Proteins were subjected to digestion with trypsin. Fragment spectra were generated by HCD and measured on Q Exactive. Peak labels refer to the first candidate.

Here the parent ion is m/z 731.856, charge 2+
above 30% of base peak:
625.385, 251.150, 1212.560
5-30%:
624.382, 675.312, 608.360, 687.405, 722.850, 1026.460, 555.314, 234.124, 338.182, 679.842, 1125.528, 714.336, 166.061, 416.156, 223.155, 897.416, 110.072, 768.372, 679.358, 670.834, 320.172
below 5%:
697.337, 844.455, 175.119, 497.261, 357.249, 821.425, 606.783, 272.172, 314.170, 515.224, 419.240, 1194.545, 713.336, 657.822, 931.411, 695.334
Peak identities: Imm-H at 110.072 | y(1) at 175.119 | a(2) at 223.155 | b(2) at 251.150 | b(3)-H2O at 320.172 | b(3) at 338.182 | y(4) at 497.261 | y(11)^2 at 606.783 | y(12)^2 at 675.312 | b(6) at 695.334 | y(6) at 697.337 | precursor-H2O^2 at 722.850 | y(7) at 768.372 | y(8) at 897.416 | y(10) at 1125.528 | y(11)-H2O at 1194.545 | y(11) at 1212.560
What it could be:
1. LHSLDEAAEHNAR | 0.99
Formula: C60H95N21O22
Monoisotopic mass: 1461.6961 Da
Explained intensity: 39%
Bond coverage: 8 of 12
Order not shown by the fragments: L4-D5, A8-E9, H10-A12